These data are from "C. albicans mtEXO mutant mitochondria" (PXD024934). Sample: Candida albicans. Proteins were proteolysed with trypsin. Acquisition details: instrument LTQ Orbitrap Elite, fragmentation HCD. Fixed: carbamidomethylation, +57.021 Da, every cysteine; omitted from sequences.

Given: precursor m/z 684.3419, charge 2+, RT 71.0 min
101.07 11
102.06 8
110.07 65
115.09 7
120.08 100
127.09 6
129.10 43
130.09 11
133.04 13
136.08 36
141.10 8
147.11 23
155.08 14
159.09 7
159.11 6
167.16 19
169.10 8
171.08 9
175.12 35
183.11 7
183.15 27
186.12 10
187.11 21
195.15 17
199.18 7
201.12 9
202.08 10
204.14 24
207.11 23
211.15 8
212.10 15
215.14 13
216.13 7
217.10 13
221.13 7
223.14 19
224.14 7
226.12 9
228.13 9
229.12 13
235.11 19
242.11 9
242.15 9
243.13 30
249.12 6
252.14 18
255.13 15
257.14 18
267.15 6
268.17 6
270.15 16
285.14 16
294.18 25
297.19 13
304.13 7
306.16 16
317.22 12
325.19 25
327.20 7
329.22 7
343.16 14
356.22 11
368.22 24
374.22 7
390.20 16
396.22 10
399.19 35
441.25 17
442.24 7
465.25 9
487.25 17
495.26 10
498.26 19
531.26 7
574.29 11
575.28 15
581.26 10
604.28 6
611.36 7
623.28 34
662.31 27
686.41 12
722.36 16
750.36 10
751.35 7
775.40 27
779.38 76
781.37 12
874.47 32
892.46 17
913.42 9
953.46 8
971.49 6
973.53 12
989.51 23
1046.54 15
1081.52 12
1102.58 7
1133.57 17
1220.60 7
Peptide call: FSSGPIGVSTEMR [0.90]
Mods: none
Molecular formula: C58H94N16O20S
Calculated mass: 1366.6551 Da
Mass error: +10.3 ppm
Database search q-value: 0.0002
Protein match: Faa2-1p (FAA2-1, A0A1D8PHL1)
Residues: 482-494
Species: Candida albicans
Fragment ions: 175.12 is y1, 306.16 is y2, 623.28 is y5, 722.36 is y6, 779.38 is y7, 892.46 is y8, 989.51 is y9, 495.26 is y9²⁺, 1046.54 is y10, 1133.57 is y11, 1220.60 is y12, 235.11 is b2, 971.49 is y9-H2O, 217.10 is b2-H2O, 304.13 is b3-H2O, 207.11 is a2, 242.11 is SGP internal, 268.17 is GPI internal, 325.19 is GPIG internal, 102.06 is imm(E), 120.08 is imm(F)